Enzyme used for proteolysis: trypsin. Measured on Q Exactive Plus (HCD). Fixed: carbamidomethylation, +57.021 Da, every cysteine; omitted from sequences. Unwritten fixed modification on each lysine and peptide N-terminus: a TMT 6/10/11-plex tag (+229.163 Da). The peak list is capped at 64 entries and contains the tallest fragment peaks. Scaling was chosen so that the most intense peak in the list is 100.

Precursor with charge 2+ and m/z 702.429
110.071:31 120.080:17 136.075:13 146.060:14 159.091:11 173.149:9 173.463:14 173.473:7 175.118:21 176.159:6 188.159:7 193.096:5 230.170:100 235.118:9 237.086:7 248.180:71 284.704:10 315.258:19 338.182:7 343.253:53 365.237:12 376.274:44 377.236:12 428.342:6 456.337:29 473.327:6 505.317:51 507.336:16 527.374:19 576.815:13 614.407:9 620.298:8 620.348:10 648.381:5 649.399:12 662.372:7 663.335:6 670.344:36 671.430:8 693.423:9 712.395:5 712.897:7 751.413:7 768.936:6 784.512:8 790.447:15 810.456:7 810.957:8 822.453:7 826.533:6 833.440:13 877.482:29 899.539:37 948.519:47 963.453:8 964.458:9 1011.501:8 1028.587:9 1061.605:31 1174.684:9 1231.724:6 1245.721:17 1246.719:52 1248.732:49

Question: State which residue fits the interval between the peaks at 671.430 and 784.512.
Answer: Gap 113.082: leucine or isoleucine (L/I), residue mass 113.084.

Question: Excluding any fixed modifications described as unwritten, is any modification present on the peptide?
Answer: No, none to report.

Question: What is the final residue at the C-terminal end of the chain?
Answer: Lysine, i.e. K.

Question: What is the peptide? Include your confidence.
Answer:
#1 LIASGLDEK | 99%

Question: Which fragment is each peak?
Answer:
230.170,tag ion
315.258,a1
343.253,b1
376.274,y1
428.342,a2
456.337,b2
505.317,y2
527.374,b3
614.407,b4
620.348,y3
671.430,b5
693.423,p-18^2+
784.512,b6
790.447,y5
877.482,y6
899.539,b7
948.519,y7
1028.587,b8
1061.605,y8

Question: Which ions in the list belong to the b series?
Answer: b1, b2, b3, b4, b5, b6, b7 and b8.

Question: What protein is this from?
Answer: Uncharacterized protein (CTHT_0003030, G0RZI0, Chaetomium thermophilum), residues 570 to 578.

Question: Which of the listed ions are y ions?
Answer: y1, y2, y3, y5, y6, y7 and y8.